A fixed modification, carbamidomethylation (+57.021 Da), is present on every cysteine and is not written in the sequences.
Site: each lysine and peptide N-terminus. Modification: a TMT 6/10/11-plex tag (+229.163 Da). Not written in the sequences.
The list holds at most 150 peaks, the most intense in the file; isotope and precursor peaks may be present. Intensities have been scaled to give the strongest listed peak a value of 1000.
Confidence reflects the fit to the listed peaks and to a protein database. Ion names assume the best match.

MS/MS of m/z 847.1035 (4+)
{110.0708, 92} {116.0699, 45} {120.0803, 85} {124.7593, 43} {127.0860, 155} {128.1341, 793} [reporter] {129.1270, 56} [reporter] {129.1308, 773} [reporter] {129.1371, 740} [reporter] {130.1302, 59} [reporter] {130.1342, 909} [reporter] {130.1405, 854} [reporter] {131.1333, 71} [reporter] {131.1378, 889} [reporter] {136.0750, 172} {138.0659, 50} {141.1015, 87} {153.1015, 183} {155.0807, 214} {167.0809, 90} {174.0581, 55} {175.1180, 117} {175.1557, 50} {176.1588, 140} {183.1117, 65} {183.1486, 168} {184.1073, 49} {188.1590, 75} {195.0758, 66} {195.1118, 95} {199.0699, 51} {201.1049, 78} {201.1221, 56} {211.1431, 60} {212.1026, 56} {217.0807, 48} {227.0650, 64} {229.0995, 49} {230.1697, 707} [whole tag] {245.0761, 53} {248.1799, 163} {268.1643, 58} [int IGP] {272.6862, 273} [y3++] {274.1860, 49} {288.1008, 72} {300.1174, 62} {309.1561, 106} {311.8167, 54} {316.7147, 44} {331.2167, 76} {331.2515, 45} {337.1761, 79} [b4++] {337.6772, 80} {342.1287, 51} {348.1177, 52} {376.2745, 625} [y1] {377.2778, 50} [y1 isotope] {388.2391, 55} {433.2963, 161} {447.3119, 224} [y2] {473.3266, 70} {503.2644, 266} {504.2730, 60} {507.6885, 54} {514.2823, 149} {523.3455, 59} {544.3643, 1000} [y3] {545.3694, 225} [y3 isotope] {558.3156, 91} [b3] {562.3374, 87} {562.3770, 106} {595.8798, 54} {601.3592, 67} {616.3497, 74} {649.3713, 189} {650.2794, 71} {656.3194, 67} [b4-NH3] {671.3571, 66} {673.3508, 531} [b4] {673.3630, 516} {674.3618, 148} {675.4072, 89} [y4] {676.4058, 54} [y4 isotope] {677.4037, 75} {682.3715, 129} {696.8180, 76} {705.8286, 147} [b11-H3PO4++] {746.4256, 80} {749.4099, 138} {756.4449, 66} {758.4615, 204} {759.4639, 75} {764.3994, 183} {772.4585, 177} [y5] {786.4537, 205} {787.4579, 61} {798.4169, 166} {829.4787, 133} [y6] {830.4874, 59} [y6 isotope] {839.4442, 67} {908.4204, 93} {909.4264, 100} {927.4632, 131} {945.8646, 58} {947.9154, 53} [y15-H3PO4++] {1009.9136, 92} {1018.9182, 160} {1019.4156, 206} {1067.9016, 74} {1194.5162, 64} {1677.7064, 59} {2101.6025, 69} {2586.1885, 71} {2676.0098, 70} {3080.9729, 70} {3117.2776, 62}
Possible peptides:
#1 GRDDPGQQET(ph)DS(ph)S(ph)EDEDIIGPMPAK, good, 85%
#2 something unlisted, speculative, 15%
PTMs: phosphorylation on T10, phosphorylation on S12 and phosphorylation on S13; Calculated mass: 3384.3913 Da; Error: -1.9 ppm; Intensity explained: 53%; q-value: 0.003; Species: Homo sapiens; Order not fixed by the main ion series: G1-D3, P5-I19

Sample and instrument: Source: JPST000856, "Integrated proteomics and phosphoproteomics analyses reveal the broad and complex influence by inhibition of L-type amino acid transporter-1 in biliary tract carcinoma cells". The sample is from Homo sapiens. Conditions of this sample: strain: KKU-213; material: biliary tract cancer cells; extract: IMAC phosphopeptide enrichment. Proteins were subjected to digestion with trypsin. The measurements were made on Q Exactive.